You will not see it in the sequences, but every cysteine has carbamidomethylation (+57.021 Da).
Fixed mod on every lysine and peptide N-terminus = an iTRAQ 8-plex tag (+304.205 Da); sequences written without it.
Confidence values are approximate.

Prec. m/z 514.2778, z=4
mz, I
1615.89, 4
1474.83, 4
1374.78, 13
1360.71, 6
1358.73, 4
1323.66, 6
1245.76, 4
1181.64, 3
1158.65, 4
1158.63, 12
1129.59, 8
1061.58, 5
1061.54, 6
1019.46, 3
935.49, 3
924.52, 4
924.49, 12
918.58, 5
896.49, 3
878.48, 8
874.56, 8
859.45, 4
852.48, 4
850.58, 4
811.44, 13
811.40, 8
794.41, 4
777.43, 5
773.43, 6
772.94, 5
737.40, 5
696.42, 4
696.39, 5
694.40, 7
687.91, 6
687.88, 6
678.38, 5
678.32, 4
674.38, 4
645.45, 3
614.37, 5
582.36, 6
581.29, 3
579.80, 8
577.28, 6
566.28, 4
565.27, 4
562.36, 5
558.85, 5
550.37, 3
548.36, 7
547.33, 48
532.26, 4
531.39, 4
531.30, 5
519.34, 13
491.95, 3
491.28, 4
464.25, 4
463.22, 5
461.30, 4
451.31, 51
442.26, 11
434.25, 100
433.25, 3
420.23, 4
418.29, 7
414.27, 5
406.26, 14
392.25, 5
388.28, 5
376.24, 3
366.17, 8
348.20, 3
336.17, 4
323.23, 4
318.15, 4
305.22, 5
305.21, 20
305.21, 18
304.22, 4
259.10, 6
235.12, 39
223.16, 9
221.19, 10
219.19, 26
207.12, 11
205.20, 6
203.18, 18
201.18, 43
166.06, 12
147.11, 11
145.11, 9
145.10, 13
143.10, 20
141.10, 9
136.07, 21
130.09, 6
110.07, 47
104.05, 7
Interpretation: ELFTTPHIDNMK 99%
Mods: only the fixed ones | Cleavages seen: 9 of 11 | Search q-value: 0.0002 | Residues whose order the peaks leave open: L2-F3
Fragment annotation: 434.25 [b1], 451.31 [y1], 110.07 [imm(H)], 406.26 [a1], 811.44 [y4], 519.34 [a2], 1158.63 [y7], 878.48 [b5-H2O], 694.40 [b3], 104.05 [imm(M)], 582.36 [y2], 1360.71 [y9], 577.28 [internal-PHIDN], 531.30 [y6++], 1061.58 [y6], 1358.73 [b9], 924.52 [y5], 794.41 [y4-NH3], 896.49 [b5]

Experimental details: The specimen is from Arachis hypogaea. Experimental condition: run type: fraction series; material: shell; extract: high-pH reversed-phase peptide fraction; itraq channels: mixed treatment conditions. The digesting enzyme was trypsin. Measured on TripleTOF 5600.